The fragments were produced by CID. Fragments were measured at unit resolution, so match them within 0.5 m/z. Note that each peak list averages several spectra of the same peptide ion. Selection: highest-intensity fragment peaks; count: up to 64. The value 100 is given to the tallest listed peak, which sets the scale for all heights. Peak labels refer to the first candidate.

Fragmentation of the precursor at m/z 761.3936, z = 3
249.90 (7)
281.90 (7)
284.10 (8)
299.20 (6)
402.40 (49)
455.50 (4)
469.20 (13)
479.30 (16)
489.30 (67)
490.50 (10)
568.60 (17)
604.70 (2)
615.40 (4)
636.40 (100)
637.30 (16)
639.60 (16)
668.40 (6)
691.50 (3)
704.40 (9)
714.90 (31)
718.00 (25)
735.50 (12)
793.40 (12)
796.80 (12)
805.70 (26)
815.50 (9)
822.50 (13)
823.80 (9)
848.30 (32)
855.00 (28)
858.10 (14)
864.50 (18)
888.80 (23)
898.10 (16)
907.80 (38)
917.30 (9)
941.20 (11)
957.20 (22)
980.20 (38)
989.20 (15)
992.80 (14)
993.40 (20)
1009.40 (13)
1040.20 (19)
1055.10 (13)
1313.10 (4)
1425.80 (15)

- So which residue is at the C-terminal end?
  Arginine (R).

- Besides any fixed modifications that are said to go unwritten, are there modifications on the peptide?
  No, there is none to report.

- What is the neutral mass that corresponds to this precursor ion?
  2281.159 Da; that is (m/z − 1.00728) times 3.

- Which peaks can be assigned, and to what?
    402.40 y3
  489.30 y4
  636.40 y5
  735.50 y6
  864.50 y7
  993.40 y8
  822.50 y14++
  858.10 y15++
  907.80 y16++
  957.20 y17++
  992.80 y18++
  299.20 b3
  469.20 b5
  568.60 b6
  639.60 b7
  823.80 b16++
  941.20 b18++
  1040.20 y19-H2O++
  989.20 b19-H2O++
  637.30 y5 isotope

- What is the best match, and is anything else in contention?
  GQIAVVAESSTFVEEVFSNIR
Posterior probability: 99%

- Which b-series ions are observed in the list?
  b3, b5, b6, b7, b16 and b18.

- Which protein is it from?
  Leptomycin B resistance protein pmd1 (pmd1, P36619), residues 270 to 290.

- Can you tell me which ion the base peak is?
  The ion observed at m/z 636.40 is y5. It represents the last 5 residues (FSNIR), charge 1+.

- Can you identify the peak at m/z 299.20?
  m/z 299.20 is labelled b3, which refers to the first 3 residues (GQI), charge 1+.